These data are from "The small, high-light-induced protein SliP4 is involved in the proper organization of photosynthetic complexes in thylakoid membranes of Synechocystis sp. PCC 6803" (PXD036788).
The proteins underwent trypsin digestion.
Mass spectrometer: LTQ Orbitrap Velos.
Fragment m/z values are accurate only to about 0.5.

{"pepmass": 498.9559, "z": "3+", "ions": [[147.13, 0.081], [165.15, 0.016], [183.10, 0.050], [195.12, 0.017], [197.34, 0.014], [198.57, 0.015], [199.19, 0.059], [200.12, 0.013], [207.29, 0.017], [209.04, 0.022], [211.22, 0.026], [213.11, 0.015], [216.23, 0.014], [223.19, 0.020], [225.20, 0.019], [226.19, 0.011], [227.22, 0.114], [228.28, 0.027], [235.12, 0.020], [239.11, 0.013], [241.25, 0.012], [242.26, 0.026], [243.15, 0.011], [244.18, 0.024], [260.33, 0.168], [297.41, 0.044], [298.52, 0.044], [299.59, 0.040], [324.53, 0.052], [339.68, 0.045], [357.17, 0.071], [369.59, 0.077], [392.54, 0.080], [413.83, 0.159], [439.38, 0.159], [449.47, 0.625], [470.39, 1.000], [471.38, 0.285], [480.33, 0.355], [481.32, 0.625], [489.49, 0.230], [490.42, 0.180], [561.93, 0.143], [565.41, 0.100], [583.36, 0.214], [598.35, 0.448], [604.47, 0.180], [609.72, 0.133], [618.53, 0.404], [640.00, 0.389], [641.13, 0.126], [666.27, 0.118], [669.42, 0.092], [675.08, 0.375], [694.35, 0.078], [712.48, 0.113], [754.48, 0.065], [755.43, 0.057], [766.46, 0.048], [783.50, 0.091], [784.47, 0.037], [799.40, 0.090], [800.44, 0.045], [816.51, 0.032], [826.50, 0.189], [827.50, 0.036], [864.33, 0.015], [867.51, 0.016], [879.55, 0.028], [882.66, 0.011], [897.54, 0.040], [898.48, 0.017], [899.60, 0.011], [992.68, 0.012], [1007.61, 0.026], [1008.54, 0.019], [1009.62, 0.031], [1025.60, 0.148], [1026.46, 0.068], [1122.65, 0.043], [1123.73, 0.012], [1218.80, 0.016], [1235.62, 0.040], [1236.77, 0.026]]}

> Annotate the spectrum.
ion	m/z
y(4) or b(5)	470.39
b(9)^2	449.47
y(5)	598.35
b(12)^2	618.53
b(13)^2	675.08
b(6)	583.36
b(8)	826.50
y(2)	260.33
b(8)^2	413.83
y(9) or b(10)	1025.60
b(11)^2	561.93
b(2)	227.22
b(7)	712.48
b(6)-H2O	565.41
y(6)	669.42
y(7)	783.50
y(1)	147.13
a(2)	199.19
y(7)-NH3	766.46
b(11)	1122.65
b(12)	1235.62
b(9)	897.54
y(7) M+1	784.47
b(8) M+1	827.50
b(9)-H2O	879.55
y(2)-H2O	242.26
b(12) M+1	1236.77
b(9) M+1	898.48
b(11) M+1	1123.73

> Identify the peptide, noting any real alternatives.
IIAATIENAQPILQ
Certainty: 99%

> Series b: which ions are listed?
b2, b6, b7, b8, b9, b11, b12 and b13.

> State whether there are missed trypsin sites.
No site was missed.

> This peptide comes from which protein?
Keratin, type I cytoskeletal 16 (KRT16, P08779, Homo sapiens), residues 178 to 191.

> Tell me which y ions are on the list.
y1, y2, y5, y6 and y7.